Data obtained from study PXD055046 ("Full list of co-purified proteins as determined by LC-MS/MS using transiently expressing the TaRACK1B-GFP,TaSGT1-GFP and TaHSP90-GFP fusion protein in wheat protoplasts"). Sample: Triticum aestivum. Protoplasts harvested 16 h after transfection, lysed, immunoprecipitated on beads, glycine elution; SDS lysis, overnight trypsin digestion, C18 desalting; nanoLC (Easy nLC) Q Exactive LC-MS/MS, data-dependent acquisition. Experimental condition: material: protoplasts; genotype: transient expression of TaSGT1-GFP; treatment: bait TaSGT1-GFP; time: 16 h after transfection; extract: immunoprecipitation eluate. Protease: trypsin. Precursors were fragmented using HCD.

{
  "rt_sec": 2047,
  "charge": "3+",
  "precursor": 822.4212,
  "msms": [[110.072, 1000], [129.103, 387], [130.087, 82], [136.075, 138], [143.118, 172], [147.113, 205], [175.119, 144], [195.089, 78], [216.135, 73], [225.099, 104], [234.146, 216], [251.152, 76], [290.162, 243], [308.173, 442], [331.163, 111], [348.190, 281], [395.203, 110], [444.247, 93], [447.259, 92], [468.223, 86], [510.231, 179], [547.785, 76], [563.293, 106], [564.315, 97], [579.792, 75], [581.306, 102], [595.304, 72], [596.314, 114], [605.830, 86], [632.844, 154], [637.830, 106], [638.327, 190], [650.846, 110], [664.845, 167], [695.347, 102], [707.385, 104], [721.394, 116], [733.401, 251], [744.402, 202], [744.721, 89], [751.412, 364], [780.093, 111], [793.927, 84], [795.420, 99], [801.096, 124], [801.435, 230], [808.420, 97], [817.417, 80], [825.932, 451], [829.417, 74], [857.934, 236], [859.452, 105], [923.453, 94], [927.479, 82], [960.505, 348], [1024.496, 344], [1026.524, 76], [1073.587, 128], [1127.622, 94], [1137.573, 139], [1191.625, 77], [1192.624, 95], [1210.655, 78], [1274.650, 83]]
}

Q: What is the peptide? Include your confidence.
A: GIHSDKLPPVM[Oxidation]HITDLTM[Oxidation]VNSK, 0.99

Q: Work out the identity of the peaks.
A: 147.113 = y1 | 234.146 = y2 | 348.190 = y3 | 447.259 = y4 | 695.347 = y6 | 808.420 = y7 | 923.453 = y8 | 1024.496 = y9 | 1137.573 = y10 | 1274.650 = y11 | 637.830 = y11²⁺ | 857.934 = y15²⁺ | 308.173 = b3 | 395.203 = b4 | 510.231 = b5 | 638.327 = b6 | 751.412 = b7 | 1191.625 = b11 | 596.314 = b11²⁺ | 664.845 = b12²⁺ | 721.394 = b13²⁺ | 829.417 = b15²⁺ | 129.103 = y1-H2O | 130.087 = y1-NH3 | 216.135 = y2-H2O | 331.163 = y3-NH3 | 859.452 = y8-CH4SO | 960.505 = y9-CH4SO | 1073.587 = y10-CH4SO | 605.830 = y11-CH4SO²⁺ | 825.932 = y15-CH4SO²⁺ | 290.162 = b3-H2O | 733.401 = b7-H2O | 1127.622 = b11-CH4SO | 927.479 = b17-H2O²⁺ | 143.118 = a2 | 801.096 = p-CH4SO³⁺ | 225.099 = HS internal | 251.152 = IH internal | 444.247 = SDKL internal | 468.223 = HSDK internal | 110.072 = Imm-H | 801.435 = p-CH4SO³⁺+i | 1192.624 = b11+i

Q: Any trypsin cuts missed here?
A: Missed cleavage count: 1; located after K6.

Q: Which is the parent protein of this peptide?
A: Ribonuclease (A0A3B6JCE1), residues 560 to 581; it is shared, with other genes numbering 1.